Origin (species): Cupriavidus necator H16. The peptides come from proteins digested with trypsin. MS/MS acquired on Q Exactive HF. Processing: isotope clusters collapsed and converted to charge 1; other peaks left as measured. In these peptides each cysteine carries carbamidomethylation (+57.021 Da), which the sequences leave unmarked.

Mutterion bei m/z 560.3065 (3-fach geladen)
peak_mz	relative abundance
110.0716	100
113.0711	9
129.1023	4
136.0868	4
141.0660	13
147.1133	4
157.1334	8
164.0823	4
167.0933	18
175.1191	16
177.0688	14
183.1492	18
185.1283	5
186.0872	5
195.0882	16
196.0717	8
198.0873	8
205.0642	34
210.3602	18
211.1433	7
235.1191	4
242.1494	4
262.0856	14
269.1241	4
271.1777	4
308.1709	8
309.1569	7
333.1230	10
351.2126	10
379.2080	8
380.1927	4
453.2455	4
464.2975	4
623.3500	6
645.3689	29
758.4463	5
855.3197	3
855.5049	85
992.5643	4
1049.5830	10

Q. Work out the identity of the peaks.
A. 175.1191 is y1 | 645.3689 is y7 | 758.4463 is y8 | 855.5049 is y9 | 992.5643 is y10 | 1049.5830 is y11 | 205.0642 is b2 | 262.0856 is b3 | 333.1230 is b4 | 271.1777 is y2-NH3 | 141.0660 is b2-CH4SO | 198.0873 is b3-CH4SO | 269.1241 is b4-CH4SO | 453.2455 is b6-CH4SO | 623.3500 is b8-CH4SO | 177.0688 is a2 | 157.1334 is int(AI-CO) | 167.0933 is int(GH-CO) | 183.1492 is int(PL-CO) | 185.1283 is int(AI) | 186.0872 is int(GGA) | 195.0882 is int(GH) | 211.1433 is int(PL) | 235.1191 is int(HP) | 242.1494 is int(GAI) | 308.1709 is int(LGH) | 379.2080 is int(ALGH) | 110.0716 is imm(H)

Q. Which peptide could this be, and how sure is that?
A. M[Oxidation]GGAIALGHPLGATGAIR
Reliability: 99%

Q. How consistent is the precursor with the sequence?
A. The calculated m/z is 560.3068, so the error is -0.5 ppm.

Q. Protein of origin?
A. acetyl-CoA C-acyltransferase (E6A55_02335, A0AAE5ZC13), residues 347 to 364; number of other genes with the same peptide: 1.